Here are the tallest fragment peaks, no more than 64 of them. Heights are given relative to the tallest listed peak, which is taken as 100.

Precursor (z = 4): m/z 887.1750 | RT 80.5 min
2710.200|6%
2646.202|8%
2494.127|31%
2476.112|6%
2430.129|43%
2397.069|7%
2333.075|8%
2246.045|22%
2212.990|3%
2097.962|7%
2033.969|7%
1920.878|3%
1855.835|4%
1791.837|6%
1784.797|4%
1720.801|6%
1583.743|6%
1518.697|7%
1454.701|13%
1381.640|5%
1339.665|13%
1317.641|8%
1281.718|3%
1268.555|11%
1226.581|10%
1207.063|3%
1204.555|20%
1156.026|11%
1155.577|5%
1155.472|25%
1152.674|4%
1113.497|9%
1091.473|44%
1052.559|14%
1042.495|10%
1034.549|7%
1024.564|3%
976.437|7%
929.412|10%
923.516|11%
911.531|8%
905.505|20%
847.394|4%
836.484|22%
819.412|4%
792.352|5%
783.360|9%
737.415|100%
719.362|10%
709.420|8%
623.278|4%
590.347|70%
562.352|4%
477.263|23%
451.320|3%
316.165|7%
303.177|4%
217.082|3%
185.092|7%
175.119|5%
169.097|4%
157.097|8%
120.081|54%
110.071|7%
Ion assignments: 737.415 [b4], 590.347 [b3], 120.081 [imm F], 1091.473 [y8-CH4SO], 2430.129 [y20-CH4SO], 2494.127 [y20], 1155.472 [y8], 477.263 [b2], 836.484 [b5], 2246.045 [y18-CH4SO], 905.505 [b6-H2O], 1204.555 [y9-CH4SO], 1052.559 [b7], 1454.701 [y11-CH4SO], 923.516 [b6], 1268.555 [y9], 719.362 [y5-CH4SO], 783.360 [y5], 2646.202 [y22-CH4SO], 2333.075 [y19-CH4SO], 709.420 [a4], 1317.641 [y10-CH4SO], 157.097 [int. PS-CO], 2397.069 [y19], 1518.697 [y11], 2033.969 [y16-CH4SO], 2097.962 [y16], 1034.549 [b7-H2O], 110.071 [imm H], 185.092 [int. PS], 1720.801 [y13-CH4SO], 1583.743 [y12-CH4SO], 1791.837 [y14-CH4SO], 2710.200 [y22], 2476.112 [y20-H2O], 1381.640 [y10], 175.119 [y1], 1855.835 [y14], 562.352 [a3], 1784.797 [y13], 217.082 [int. SE], 2212.990 [y17], 1920.878 [y15-CH4SO], 1024.564 [a7]
Best hit: [TMTpro]-GDIFVSEPSPDLEAHEHLLPC[Carbamidomethyl]DQM[Oxidation]FWR
Confidence in the match: confident, 99%
Formula: C152[13C]7H234N38[15N]2O48S2 | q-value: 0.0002 | Source protein: Tectonin beta-propeller repeat-containing protein 1 (Tecpr1, Q3ZBA0) | Protein positions: 743-769 | Taxon: Rattus norvegicus | Measured neutral mass: 3544.671 Da

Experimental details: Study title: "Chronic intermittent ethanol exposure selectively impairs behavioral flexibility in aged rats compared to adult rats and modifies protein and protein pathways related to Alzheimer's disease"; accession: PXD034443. Sample: Rattus norvegicus. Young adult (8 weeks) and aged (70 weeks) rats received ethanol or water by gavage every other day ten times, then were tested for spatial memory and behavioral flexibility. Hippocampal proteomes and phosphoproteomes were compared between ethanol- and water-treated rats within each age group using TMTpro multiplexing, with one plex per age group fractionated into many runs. Sample conditions: material: hippocampus; time: young adult (8 weeks old at start); tmt mix: ethanol gavage and water gavage rats; fraction: 16. Proteins were cut into peptides with trypsin. Analysis was carried out on Q Exactive HF.